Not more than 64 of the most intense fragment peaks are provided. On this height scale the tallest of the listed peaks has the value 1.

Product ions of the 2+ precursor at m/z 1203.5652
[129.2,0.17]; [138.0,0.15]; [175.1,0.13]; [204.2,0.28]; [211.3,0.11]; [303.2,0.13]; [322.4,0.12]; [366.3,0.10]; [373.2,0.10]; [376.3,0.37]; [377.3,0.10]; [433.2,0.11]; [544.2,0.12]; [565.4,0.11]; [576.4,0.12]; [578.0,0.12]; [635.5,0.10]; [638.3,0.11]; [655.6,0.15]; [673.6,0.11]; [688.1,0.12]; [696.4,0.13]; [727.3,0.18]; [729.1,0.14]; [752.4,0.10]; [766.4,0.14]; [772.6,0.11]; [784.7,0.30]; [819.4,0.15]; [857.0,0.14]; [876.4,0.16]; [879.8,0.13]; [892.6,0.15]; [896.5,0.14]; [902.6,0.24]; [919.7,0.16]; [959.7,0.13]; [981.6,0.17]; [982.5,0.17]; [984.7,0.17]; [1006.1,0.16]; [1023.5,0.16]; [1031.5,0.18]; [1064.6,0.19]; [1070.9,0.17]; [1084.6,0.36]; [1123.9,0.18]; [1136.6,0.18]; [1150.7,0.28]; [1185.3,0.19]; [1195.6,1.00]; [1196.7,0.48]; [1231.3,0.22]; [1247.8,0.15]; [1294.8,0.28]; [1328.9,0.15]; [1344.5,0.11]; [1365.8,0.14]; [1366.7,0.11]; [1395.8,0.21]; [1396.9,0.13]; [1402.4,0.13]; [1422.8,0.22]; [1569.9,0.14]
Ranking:
1) AYSASLDEFGAVGDGVTSNTAAFR (90%)
Monoisotopic mass: 2405.1135 Da; Precursor mass error: +1.0 ppm; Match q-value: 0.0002; Neutral mass: 2405.116 Da; Order not fixed by the main ion series: A1-E8, G13-T17, S18-N19, T20-F23
Peak identities: 175.1 [y1] | 565.4 [y5] | 766.4 [y7] | 1195.6 [y12] | 1294.8 [y13] | 1365.8 [y14] | 1422.8 [y15] | 1569.9 [y16] | 984.7 [b9] | 376.3 [y3-NH3] | 819.4 [b8-H2O] | 1084.6 [a11] | 322.4 [y2 or b3] | 1023.5 [y10 or b10-H2O] | 377.3 [y3-NH3 isotope] | 1196.7 [y12 isotope] | 1366.7 [y14 isotope]

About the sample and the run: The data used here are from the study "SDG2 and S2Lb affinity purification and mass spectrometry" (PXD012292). Source species: Arabidopsis thaliana. Recorded for this sample: material: seedlings; time: 10 days old. Peptides were generated by digestion with trypsin. The peptides were measured on Orbitrap Fusion. Fragment masses are of low resolution, good to about 0.5 m/z.